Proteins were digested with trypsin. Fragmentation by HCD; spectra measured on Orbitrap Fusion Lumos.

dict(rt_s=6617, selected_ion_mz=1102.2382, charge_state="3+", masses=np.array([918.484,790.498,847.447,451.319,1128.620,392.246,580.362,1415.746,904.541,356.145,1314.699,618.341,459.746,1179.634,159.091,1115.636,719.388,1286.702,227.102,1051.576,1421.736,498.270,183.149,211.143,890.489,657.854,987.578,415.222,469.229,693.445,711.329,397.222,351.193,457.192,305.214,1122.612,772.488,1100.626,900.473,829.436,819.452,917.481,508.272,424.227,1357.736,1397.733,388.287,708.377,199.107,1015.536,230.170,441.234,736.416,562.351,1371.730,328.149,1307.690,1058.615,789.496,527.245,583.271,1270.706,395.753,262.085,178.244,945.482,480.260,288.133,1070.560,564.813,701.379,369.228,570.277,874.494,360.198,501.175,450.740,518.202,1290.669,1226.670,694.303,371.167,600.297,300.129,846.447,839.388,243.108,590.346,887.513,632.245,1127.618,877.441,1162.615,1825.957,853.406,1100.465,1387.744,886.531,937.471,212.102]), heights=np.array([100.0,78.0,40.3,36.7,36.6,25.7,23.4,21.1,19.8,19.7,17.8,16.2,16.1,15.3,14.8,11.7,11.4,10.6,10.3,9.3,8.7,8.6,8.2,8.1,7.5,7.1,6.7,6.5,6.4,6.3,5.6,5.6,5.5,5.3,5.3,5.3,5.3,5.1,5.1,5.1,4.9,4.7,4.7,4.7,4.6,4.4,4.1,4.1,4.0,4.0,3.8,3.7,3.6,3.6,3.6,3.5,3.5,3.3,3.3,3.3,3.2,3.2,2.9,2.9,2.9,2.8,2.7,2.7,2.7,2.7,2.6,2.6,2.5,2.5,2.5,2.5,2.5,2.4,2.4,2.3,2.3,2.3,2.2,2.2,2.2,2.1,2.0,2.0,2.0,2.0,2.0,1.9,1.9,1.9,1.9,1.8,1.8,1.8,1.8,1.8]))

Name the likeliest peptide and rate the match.
[TMTpro]-SPETQAPLWTPEEINQGAM[Oxidation]NPLEK[TMTpro] - almost certain, 99%

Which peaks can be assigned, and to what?
immonium W at 159.09, int PL-CO at 183.15, int TP at 199.11, int PL at 211.14, int NP at 212.10, int PE at 227.10, int NQ at 243.11, int M[Oxidation]N at 262.09, int WT at 288.13, int NQG at 300.13, cleaved tag at 305.21, int PET at 328.15, int PEE at 356.15, int NQGA at 371.17, b1+ at 392.25, y4++ at 395.75, int PLW at 397.22, y1+ at 451.32, int TPEE at 457.19, int PEEI at 469.23, int PLWT at 498.27, int PETQA at 527.25, y2-H2O+ at 562.35, y2+ at 580.36, int PEEIN at 583.27, a3+ at 590.35, b3+ at 618.34, y3+ at 693.45, b4-H2O+ at 701.38, int PEEINQ at 711.33, b4+ at 719.39, y4-H2O+ at 772.49, y4+ at 790.50, a5+ at 819.45, b5-H2O+ at 829.44, b5+ at 847.45, y5-H2O+ at 886.53, y5-NH3+ at 887.51, a6+ at 890.49, b6-H2O+ at 900.47, y5+ at 904.54, b6+ at 918.48, y14++ at 945.48, y6-CH4SO+ at 987.58, b7+ at 1015.54, y6+ at 1051.58, y7-CH4SO+ at 1058.62, a8+ at 1100.63, y8-CH4SO+ at 1115.64, y7+ at 1122.61, b8+ at 1128.62, y8-NH3+ at 1162.62, y8+ at 1179.63, a9+ at 1286.70, y9-NH3+ at 1290.67, y9+ at 1307.69, b9+ at 1314.70, y10-CH4SO+ at 1357.74, a10+ at 1387.74, b10-H2O+ at 1397.73, b10+ at 1415.75, y10+ at 1421.74, y14-CH4SO+ at 1825.96

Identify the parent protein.
Nestin (NES, P48681), residues 842 to 865.